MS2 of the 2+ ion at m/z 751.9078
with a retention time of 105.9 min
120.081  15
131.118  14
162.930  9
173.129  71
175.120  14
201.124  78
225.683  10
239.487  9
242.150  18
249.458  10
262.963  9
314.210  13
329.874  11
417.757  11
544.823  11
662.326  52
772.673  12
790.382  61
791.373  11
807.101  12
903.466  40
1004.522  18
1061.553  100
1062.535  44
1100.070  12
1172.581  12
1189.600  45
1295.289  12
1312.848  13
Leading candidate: SLLQGTIQMIQDR
Reliability: 99%
Not ruled out: none in contention
PTMs: none
Molecular formula: C63H111N19O21S
Calculated monoisotopic mass: 1501.7923 Da
Precursor error: +5.8 ppm
Cleavages seen: 8 of 12
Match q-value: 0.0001
Organism: Mus musculus
Residues the ladder does not order: S1-L2, M9-D12
Ions assigned:
a(2): 173.129
y(1): 175.120
b(2): 201.124
int LQ: 242.150
b(3): 314.210
y(5): 662.326
y(6): 790.382
y(7): 903.466
y(8): 1004.522
y(9): 1061.553
y(10)-17: 1172.581
y(10): 1189.600

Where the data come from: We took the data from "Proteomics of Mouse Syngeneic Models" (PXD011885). The sample material stems from Mus musculus. Sample details: strain: F9; tumor type: teratocarcinoma; extract: membrane-enriched fraction. Proteolytic enzyme: trypsin. Recorded with HCD fragmentation (instrument: Q Exactive).